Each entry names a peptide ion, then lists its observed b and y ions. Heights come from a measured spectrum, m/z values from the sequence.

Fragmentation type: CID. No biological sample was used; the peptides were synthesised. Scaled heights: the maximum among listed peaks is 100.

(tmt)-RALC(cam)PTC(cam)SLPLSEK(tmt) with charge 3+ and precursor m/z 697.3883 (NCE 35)
365.715=1 (b4^2),
376.276=10 (y1),
401.747=20 (y5^2),
457.308=1 (b2),
458.289=2 (y6^2),
464.765=2 (b6^2),
505.318=9 (y2),
544.781=9 (b7^2),
570.393=2 (b3),
588.297=39 (b8^2),
592.350=34 (y3),
632.344=3 (y9^2),
644.839=79 (b9^2),
680.871=4 (y10^2),
705.434=14 (y4),
730.423=2 (b4),
749.907=14 (b11^2),
760.886=2 (y11^2),
793.423=6 (b12^2),
802.487=100 (y5),
857.945=7 (b13^2),
915.571=4 (y6),
928.524=1 (b6),
1002.603=3 (y7),
1175.586=4 (b8),
1288.670=16 (b9)

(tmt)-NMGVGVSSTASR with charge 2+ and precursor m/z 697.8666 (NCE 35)
262.151=3 (y2),
333.188=4 (y3),
344.213=68 (b1),
382.698=1 (y8^2),
434.236=8 (y4),
475.254=46 (b2),
521.268=12 (y5),
532.275=56 (b3),
608.300=39 (y6),
631.344=76 (b4),
707.368=12 (y7),
764.390=93 (y8),
787.433=73 (b6),
863.458=24 (y9),
874.465=28 (b7),
920.480=100 (y10),
961.497=15 (b8),
1051.520=69 (y11),
1062.545=16 (b9),
1133.582=19 (b10),
1220.614=35 (b11)

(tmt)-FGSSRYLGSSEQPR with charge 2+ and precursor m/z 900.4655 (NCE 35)
272.172=8 (y2),
377.239=7 (b1),
400.230=41 (y3),
434.260=4 (b2),
518.757=3 (y9^2),
521.292=6 (b3),
529.273=3 (y4),
596.807=4 (y10^2),
608.324=8 (b4),
616.305=7 (y5),
636.333=10 (b10^2),
640.323=6 (y11^2),
700.854=30 (b11^2),
703.337=13 (y6),
712.350=14 (y13^2),
760.358=10 (y7),
764.425=63 (b5),
813.410=44 (b13^2),
873.442=35 (y8),
927.489=8 (b6),
1036.506=39 (y9),
1040.573=13 (b7),
1097.594=10 (b8),
1184.626=6 (b9),
1192.607=4 (y10),
1271.658=11 (b10),
1366.671=3 (y12),
1400.701=100 (b11),
1423.692=8 (y13),
1528.759=49 (b12),
1625.812=13 (b13)

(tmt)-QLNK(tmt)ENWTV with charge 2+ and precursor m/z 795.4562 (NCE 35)
358.229=17 (b1),
471.313=16 (b2),
471.810=4 (b4^2),
536.332=32 (b5^2),
585.356=11 (b3),
593.353=82 (b6^2),
686.393=100 (b7^2),
736.917=97 (b8^2),
942.614=4 (b4),
1005.557=7 (y6),
1071.656=7 (b5),
1119.600=14 (y7),
1185.699=5 (b6),
1232.684=17 (y8),
1371.779=1 (b7)

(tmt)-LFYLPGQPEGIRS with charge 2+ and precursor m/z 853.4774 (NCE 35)
343.254=15 (b1),
432.257=13 (y4),
490.323=24 (b2),
653.386=54 (b3),
658.352=14 (y6),
766.470=63 (b4),
786.410=6 (y7),
800.956=17 (b12^2),
843.432=4 (y8),
920.544=3 (b6),
940.485=100 (y9),
1048.603=22 (b7),
1053.569=27 (y10),
1216.632=27 (y11),
1274.698=11 (b9),
1331.720=2 (b10),
1363.700=36 (y12),
1444.804=1 (b11)

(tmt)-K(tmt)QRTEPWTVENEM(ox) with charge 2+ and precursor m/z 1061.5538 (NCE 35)
538.181=1 (y4),
587.428=11 (b1),
599.869=1 (b6^2),
692.909=13 (b7^2),
715.487=4 (b2),
738.297=2 (y6),
743.433=7 (b8^2),
768.343=2 (y12^2),
792.967=40 (b9^2),
857.488=100 (b10^2),
871.588=9 (b3),
914.510=62 (b11^2),
972.635=12 (b4),
979.031=94 (b12^2),
1021.430=82 (y8),
1101.678=64 (b5),
1198.731=1 (b6),
1384.810=7 (b7),
1485.858=4 (b8),
1535.679=4 (y12),
1584.926=6 (b9),
1713.969=4 (b10)